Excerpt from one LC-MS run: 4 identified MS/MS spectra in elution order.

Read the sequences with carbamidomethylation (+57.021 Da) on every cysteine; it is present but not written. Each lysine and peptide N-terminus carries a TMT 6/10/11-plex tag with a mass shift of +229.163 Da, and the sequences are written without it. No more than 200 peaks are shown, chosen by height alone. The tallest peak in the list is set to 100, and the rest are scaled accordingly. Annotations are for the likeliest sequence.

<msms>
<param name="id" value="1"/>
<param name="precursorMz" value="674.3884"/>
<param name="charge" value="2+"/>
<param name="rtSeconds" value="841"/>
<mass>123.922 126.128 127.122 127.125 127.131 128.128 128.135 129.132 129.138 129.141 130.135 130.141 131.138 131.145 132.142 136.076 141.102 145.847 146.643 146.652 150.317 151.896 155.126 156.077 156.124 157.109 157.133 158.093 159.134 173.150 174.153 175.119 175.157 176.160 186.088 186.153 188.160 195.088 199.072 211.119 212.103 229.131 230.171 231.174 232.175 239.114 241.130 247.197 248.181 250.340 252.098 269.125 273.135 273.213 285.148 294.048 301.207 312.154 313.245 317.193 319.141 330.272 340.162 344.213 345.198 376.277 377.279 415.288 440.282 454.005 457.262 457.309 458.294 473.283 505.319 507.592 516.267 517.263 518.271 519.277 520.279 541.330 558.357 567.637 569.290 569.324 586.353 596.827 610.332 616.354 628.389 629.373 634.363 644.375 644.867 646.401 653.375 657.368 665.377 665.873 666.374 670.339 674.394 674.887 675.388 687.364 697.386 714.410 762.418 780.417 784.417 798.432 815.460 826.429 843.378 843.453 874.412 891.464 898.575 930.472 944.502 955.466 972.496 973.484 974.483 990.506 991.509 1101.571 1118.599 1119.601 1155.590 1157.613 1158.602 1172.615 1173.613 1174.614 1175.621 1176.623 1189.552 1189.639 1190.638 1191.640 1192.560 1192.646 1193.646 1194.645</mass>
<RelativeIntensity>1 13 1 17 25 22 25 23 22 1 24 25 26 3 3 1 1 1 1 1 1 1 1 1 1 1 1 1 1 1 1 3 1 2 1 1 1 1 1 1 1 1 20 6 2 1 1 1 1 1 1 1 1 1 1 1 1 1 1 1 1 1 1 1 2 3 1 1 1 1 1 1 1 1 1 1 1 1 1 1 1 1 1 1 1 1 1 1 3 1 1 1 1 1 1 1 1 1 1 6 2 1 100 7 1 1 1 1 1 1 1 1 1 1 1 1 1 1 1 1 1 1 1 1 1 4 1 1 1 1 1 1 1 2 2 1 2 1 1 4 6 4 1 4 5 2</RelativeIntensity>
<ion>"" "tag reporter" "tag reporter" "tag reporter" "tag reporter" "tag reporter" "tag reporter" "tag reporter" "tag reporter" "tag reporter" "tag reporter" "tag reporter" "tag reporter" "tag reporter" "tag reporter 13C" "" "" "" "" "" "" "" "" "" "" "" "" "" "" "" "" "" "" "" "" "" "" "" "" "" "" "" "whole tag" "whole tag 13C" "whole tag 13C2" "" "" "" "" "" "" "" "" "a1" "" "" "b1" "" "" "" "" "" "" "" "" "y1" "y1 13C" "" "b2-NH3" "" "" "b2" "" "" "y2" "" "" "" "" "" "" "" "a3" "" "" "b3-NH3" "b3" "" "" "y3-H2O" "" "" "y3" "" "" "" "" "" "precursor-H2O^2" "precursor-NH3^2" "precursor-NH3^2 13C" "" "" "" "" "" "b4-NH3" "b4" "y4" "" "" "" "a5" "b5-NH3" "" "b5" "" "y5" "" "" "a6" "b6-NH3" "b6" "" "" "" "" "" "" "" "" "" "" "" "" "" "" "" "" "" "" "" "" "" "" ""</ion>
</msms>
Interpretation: AREQEEK
ID confidence: 99%
Calculated monoisotopic mass: 1346.7560 Da | Precursor error: +4.7 ppm | Order not shown by the fragments: none

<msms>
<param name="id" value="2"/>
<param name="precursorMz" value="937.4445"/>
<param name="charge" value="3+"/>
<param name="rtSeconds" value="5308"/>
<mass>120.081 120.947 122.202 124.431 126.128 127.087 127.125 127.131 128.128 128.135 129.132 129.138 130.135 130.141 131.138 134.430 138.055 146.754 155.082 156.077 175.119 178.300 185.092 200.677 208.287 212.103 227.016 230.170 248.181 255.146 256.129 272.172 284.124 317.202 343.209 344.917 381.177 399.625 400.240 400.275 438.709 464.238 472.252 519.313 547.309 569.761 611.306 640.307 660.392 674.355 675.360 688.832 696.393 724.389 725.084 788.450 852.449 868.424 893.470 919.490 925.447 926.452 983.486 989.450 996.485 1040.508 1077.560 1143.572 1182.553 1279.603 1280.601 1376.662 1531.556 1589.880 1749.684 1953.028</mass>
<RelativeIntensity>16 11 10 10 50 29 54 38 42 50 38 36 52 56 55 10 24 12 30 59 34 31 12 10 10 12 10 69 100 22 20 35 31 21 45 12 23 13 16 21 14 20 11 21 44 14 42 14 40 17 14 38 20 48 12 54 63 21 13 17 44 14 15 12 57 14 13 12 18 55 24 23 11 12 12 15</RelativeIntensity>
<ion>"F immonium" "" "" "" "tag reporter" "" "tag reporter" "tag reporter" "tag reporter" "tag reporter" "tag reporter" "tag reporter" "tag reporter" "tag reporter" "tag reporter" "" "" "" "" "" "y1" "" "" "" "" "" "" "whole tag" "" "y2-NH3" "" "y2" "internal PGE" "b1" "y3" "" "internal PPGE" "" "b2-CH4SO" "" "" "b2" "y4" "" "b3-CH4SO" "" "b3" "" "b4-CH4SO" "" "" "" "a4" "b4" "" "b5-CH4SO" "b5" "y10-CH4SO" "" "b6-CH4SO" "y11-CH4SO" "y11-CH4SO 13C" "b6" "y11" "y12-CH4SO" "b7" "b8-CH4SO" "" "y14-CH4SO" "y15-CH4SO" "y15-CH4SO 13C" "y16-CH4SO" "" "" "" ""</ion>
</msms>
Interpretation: SM[Oxidation]FLQMGTTAGPPGEAGGGAGM[Oxidation]AEAPR
ID confidence: 90%
Calculated monoisotopic mass: 2809.3036 Da | Precursor error: +2.9 ppm | Protein's organism: Mus musculus | Order not shown by the fragments: T8-A16, G17-A23

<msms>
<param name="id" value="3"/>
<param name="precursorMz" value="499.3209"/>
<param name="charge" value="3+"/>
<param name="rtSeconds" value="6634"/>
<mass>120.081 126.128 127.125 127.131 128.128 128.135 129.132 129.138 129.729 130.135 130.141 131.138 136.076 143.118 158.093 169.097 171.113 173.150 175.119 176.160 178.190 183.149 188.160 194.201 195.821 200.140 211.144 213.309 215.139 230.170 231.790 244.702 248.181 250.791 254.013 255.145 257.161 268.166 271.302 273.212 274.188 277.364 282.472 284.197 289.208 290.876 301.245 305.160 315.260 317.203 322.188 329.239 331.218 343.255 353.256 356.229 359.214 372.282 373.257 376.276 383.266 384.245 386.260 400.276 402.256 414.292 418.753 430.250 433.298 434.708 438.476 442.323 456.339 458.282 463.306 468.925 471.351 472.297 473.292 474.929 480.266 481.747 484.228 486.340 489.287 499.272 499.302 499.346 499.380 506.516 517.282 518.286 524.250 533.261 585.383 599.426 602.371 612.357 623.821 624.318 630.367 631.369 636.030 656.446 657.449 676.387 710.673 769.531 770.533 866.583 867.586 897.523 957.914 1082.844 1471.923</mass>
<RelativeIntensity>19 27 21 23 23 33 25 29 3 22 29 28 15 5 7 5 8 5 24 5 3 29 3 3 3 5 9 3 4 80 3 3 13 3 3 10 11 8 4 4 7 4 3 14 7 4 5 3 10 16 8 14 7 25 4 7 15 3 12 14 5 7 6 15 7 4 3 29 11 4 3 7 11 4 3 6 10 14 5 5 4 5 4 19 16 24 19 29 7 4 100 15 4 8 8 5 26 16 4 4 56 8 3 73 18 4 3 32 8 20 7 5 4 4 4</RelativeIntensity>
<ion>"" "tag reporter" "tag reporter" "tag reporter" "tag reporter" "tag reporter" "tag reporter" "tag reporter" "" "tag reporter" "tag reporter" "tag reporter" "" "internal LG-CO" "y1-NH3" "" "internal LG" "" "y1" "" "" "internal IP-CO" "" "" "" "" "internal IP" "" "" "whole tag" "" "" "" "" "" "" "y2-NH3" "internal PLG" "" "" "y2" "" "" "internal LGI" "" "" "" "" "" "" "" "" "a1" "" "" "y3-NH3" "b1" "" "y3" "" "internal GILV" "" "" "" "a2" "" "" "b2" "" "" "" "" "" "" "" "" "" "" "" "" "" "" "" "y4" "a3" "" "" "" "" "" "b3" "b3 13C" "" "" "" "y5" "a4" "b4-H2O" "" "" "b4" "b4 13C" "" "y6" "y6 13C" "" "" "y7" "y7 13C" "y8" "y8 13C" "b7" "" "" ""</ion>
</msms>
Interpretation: EASIPLGILVVR
ID confidence: 99%
Calculated monoisotopic mass: 1494.9337 Da | Precursor error: +4.8 ppm | Protein's organism: Mus musculus | Order not shown by the fragments: none

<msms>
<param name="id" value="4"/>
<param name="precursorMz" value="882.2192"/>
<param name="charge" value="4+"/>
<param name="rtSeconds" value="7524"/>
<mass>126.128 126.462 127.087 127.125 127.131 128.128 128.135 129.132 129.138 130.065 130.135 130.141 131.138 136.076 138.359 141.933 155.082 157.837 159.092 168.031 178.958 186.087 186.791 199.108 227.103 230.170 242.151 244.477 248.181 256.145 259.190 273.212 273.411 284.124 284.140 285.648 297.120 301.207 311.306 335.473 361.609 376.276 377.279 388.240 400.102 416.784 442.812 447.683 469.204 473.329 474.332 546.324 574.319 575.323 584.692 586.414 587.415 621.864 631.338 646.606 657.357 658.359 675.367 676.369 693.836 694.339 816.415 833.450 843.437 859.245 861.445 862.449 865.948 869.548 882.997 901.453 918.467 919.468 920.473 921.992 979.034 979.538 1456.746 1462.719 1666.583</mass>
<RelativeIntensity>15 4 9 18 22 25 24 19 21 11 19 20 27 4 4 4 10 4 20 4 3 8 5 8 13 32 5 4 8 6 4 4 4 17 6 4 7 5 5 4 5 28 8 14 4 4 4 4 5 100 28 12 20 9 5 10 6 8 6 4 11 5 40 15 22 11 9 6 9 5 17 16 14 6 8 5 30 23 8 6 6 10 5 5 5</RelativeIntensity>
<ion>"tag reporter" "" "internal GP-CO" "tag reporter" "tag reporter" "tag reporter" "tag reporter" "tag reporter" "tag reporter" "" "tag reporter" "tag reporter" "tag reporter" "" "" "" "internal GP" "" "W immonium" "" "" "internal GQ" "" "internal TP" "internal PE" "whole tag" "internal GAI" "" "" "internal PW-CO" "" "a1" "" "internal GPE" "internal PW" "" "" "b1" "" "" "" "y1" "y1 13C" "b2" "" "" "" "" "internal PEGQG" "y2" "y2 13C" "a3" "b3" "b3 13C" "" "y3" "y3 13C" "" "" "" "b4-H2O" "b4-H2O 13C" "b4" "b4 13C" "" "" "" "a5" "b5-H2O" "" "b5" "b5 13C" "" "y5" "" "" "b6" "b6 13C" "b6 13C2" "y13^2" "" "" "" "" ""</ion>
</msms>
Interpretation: ASWTWGPEGQGAILLVNCDRDTPWLPK
ID confidence: 90%
Calculated monoisotopic mass: 3524.8280 Da | Precursor error: +5.6 ppm | Protein's organism: Mus musculus | Order not shown by the fragments: P7-L14, L15-T22, P23-W24

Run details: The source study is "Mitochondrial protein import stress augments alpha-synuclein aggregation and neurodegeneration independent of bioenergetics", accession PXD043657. Sample origin: Mus musculus. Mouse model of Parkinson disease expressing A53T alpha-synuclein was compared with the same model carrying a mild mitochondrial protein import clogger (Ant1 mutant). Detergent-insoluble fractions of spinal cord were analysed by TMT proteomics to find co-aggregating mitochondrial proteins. Experimental condition: material: spinal cord, Triton X-100 insoluble fraction; extract: 0.5% Triton X-100 insoluble fraction. The protease used was trypsin. MS used: Orbitrap Fusion Lumos.